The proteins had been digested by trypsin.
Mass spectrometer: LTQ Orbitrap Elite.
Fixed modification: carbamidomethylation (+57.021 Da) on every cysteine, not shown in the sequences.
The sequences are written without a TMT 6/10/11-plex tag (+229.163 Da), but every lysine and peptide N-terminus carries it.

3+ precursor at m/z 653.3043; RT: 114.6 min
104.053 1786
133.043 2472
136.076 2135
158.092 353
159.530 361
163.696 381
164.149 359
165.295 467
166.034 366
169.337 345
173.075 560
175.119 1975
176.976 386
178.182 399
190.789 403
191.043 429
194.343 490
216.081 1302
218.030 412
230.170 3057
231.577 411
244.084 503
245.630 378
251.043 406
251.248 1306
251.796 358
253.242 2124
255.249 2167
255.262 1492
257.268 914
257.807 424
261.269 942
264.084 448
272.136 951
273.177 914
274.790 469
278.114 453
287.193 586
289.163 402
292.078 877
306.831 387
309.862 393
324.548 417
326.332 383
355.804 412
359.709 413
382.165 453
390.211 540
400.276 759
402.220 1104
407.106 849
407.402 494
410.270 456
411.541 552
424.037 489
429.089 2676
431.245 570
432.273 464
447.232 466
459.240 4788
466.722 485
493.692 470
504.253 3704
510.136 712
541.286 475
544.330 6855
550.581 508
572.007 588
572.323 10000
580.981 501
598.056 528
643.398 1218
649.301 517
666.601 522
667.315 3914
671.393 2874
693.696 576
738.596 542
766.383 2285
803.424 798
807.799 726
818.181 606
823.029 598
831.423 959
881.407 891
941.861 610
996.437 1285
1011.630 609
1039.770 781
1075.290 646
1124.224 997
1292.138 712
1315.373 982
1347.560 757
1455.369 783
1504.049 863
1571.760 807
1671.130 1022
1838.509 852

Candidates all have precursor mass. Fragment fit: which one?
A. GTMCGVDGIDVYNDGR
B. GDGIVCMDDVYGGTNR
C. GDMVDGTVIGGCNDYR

Option B. Counting the matched b and y ions gives 2 for A, 15 for B and 3 for C.

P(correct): 0.99
Matched peaks: y1+ 175.119, y2+ 289.163, y3+ 390.211, y4+ 447.232, y5+ 504.253, y6+ 667.315, y7+ 766.383, y8+ 881.407, y9+ 996.437, b1+ 287.193, b2+ 402.220, b3+ 459.240, b4+ 572.323, b5+ 671.393, b6+ 831.423, y1-NH3+ 158.092, y2-NH3+ 272.136, y6-H2O+ 649.301, a3+ 431.245, a4+ 544.330, a5+ 643.398, a6+ 803.424, internal-YGG 278.114, internal-CMD 407.106, immonium M 104.053, immonium C(cam) 133.043, immonium Y 136.076, whole tag 230.170